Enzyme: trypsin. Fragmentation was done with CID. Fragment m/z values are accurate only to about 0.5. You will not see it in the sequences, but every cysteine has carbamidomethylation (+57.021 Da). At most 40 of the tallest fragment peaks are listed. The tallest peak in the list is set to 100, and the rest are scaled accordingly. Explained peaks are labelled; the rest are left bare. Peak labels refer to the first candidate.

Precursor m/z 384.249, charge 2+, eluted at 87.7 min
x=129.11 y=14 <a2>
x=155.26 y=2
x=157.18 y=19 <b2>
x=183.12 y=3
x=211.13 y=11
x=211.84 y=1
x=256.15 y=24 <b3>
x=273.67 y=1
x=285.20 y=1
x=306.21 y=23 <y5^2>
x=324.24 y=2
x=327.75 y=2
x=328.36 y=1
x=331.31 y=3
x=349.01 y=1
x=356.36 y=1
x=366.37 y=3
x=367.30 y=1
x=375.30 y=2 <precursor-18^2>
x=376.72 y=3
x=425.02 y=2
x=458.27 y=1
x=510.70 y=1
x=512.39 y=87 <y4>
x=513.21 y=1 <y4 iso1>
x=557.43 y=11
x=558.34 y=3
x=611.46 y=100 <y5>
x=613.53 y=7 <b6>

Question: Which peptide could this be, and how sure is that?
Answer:
1. GVVPFLK[Label:13C(6)15N(2)] [95%]

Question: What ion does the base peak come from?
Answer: m/z 611.46, ion y5, the last 5 residues (VPFLK), charge 1+.